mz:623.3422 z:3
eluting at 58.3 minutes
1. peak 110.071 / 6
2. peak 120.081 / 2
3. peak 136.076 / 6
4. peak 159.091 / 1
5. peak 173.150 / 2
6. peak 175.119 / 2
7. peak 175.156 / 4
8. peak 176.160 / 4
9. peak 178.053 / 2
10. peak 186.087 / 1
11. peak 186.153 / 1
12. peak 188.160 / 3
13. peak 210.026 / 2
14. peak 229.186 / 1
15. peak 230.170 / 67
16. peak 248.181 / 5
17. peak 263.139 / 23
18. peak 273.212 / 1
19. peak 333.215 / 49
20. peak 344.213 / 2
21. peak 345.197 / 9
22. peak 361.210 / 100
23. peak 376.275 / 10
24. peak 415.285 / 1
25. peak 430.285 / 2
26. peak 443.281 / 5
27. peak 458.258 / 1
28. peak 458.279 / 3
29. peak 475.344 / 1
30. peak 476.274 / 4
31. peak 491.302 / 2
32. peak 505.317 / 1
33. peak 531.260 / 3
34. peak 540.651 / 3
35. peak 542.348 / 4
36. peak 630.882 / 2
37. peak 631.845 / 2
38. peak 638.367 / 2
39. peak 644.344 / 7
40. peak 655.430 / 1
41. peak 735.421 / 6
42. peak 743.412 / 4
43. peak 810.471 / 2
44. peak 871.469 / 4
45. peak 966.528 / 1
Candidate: (tmt)-DGEIVQYVPFDK(tmt)
Est. probability: 0.99
Other possibilities: none close
Calculated monoisotopic mass: 1867.0133 Da
Fragment ions: 376.275 -> y1; 491.302 -> y2; 638.367 -> y3; 735.421 -> y4; 345.197 -> b1; 531.260 -> b3; 644.344 -> b4; 743.412 -> b5; 871.469 -> b6; 120.081 -> imm(F); 136.076 -> imm(Y); 230.170 -> tag ion

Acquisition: Digestion was done with trypsin.